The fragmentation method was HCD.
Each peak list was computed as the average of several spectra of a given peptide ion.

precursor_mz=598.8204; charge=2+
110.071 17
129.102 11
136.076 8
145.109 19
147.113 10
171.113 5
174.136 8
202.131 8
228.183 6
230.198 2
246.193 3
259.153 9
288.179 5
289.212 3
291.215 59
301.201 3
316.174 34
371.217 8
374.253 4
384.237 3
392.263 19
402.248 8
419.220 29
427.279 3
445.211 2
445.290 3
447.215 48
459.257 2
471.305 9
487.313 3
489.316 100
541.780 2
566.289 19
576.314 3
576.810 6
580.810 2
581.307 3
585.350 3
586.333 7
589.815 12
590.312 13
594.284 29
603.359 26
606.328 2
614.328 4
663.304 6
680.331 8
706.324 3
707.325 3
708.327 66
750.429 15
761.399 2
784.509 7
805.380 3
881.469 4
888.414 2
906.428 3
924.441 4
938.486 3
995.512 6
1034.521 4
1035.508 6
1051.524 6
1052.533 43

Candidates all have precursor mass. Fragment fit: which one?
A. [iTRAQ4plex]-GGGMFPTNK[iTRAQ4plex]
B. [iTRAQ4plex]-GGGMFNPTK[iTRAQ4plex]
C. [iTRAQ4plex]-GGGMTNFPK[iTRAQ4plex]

Candidate B, [iTRAQ4plex]-GGGMFNPTK[iTRAQ4plex].

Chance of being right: 99%
Matched peaks: {"145.109": "whole tag", "174.136": "a1", "202.131": "b1", "259.153": "b2", "288.179": "a3", "291.215": "y1", "316.174": "b3", "374.253": "y2-H2O", "392.263": "y2", "419.220": "a4", "447.215": "b4", "471.305": "y3-H2O", "489.316": "y3", "566.289": "a5", "585.350": "y4-H2O", "586.333": "y4-NH3", "589.815": "precursor-H2O^2", "590.312": "precursor-NH3^2", "594.284": "b5", "603.359": "y4", "680.331": "a6", "708.327": "b6", "750.429": "y5", "805.380": "b7", "881.469": "y6", "888.414": "b8-H2O", "906.428": "b8", "938.486": "y7", "995.512": "y8"}